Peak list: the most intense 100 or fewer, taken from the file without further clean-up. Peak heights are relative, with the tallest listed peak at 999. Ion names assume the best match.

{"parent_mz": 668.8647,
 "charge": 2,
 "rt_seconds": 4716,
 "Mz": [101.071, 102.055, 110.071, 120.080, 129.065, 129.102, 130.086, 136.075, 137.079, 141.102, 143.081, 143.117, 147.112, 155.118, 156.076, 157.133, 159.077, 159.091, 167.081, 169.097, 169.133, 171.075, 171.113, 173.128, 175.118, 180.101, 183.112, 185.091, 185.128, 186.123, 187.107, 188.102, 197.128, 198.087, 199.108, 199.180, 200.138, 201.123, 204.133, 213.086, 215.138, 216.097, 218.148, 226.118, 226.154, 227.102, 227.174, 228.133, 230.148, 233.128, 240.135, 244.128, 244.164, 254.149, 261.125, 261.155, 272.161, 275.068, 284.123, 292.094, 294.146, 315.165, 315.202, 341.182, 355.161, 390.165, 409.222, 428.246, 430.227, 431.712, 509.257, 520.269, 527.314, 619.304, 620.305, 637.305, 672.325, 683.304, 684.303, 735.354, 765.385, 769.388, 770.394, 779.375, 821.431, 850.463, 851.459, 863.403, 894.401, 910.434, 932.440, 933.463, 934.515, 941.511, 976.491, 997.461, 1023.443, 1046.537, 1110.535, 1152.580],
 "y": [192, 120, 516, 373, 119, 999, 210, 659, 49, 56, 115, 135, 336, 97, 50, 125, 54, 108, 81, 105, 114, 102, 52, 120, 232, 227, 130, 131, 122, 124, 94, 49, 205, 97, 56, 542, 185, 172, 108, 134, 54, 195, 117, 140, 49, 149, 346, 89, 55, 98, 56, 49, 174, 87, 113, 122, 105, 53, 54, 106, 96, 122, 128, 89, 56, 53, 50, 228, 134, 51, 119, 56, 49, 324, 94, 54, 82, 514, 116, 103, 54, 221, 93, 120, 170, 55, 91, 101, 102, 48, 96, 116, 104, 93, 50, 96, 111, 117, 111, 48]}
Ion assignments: 147.112 [y1 +K], 294.146 [y2 +M[+15.9949]], 683.304 [y5 +PYE], 910.434 [y7 +NI], 997.461 [y8 +S], 1110.535 [y9 +I], 227.174 [b2 +II], 129.102 [y1-H2O], 130.086 [y1-NH3], 230.148 [y2-CH4SO], 619.304 [y5-CH4SO], 933.463 [y8-CH4SO], 199.180 [a2], 315.165 [int(ISN)], 390.165 [int(PYE)], 428.246 [int(IISN)], 102.055 [imm(E)], 136.075 [imm(Y)], 137.079 [imm(Y) 13C], 620.305 [y5-CH4SO 13C], 684.303 [y5 13C]
Peptide call: IIISNIPYEM[+15.9949]K
Confidence: 0.99
Modifications: oxidation on M10; Elemental formula: C61H101N13O18S; Theoretical neutral mass: 1335.7108 Da; Precursor mass error: +3.0 ppm; Intensity explained: 37%; Cleavages seen: 6 of 10; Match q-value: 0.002; Observed mass: 1335.715 Da; Order not fixed by the main ion series: N5-I6, P7-E9

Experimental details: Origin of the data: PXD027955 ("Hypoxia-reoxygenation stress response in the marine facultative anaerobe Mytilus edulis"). This one is from Mytilus edulis. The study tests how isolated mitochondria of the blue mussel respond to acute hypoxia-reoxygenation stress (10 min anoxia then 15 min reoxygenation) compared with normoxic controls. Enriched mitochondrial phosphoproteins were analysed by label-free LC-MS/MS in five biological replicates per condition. Recorded for this sample: material: digestive gland mitochondria; extract: phosphoprotein enrichment; treatment: normoxic control. The digest was prepared with trypsin. Tandem mass spectra were obtained on Q Exactive.